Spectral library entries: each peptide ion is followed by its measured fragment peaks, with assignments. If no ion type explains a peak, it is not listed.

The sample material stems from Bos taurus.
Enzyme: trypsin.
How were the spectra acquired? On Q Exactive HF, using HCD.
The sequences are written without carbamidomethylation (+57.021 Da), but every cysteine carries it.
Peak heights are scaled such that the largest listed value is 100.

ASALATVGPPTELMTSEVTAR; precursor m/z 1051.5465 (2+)
	(173.128) 2.6 int(TV-CO)
	(175.119) 5.2 y1
	(185.128) 2.6 int(AL)
	(201.124) 2.9 int(TV)
	(212.104) 10.7 b3-H2O
	(230.114) 5.1 b3
	(254.151) 3.1 int(VGP)
	(272.162) 3.3 int(SAL)
	(315.201) 3.4 a4
	(325.190) 4.3 b4-H2O
	(343.197) 8.5 b4
	(497.271) 13.6 b6-H2O
	(515.282) 4.1 b6
	(596.338) 8.6 b7-H2O
	(653.363) 5.3 b8-H2O
	(662.343) 3.5 y6
	(716.360) 23.7 y13²⁺
	(744.873) 2.3 y14²⁺
	(745.378) 2.4 y7-H2O
	(763.401) 4.3 y7
	(894.432) 5.9 y8
	(1007.516) 6.5 y9
	(1136.554) 2.9 y10
	(1334.660) 11.9 y12
	(1413.708) 2.3 y13-H2O
	(1431.716) 63.4 y13
	(1470.714) 3.6 y14-H2O
	(1488.738) 100.0 y14
	(1587.807) 20.3 y15
	(1688.853) 16.9 y16
	(1759.907) 7.2 y17
Assignment confidence: 99%